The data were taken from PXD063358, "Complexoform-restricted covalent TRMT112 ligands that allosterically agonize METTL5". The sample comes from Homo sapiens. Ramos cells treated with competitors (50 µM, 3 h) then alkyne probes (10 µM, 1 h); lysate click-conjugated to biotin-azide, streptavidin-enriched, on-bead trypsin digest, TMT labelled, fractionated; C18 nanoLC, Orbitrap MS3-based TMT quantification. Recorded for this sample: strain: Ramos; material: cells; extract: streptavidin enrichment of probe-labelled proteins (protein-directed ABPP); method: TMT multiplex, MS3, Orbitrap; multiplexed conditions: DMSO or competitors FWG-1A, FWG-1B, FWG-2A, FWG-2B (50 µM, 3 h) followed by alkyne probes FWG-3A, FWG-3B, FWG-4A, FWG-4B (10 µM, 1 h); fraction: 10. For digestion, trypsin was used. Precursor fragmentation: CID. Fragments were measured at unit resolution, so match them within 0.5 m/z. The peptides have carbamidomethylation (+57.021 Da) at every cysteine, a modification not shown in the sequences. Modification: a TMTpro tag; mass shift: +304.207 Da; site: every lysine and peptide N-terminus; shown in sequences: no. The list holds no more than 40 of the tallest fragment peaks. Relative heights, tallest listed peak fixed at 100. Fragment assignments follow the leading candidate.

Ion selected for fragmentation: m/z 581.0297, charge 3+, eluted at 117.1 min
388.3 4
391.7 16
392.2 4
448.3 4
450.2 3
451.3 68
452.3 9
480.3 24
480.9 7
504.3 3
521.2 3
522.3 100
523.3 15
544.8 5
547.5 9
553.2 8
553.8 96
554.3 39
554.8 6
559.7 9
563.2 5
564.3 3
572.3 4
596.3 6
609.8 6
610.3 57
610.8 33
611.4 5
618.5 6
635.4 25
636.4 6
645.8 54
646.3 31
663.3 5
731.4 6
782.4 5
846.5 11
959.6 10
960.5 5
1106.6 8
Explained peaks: 391.7 [y4++]; 448.3 [y5++]; 451.3 [y1+]; 452.3 [y1+ 13C]; 480.3 [b6++]; 504.3 [y2-H2O+]; 522.3 [y2+]; 523.3 [y2+ 13C]; 544.8 [b7-H2O++]; 553.8 [b7++]; 610.3 [b8++]; 635.4 [y3+]; 636.4 [y3+ 13C]; 645.8 [b9++]; 731.4 [b4+]; 782.4 [y4+]; 846.5 [b5+]; 959.6 [b6+]; 960.5 [b6+ 13C]; 1106.6 [b7+]
Potential peptides:
* VTLLDLM(ox)IAK (high, 99%)
Modifications: oxidation on M7; Monoisotopic mass: 1740.0716 Da; Mass error: -2.5 ppm; Explained intensity: 73%; Cleavages seen: 6 of 9; Source protein: Ataxin-10 (ATXN10, Q9UBB4); Precursor neutral mass: 1740.067 Da; Residues whose order the peaks leave open: V1-L4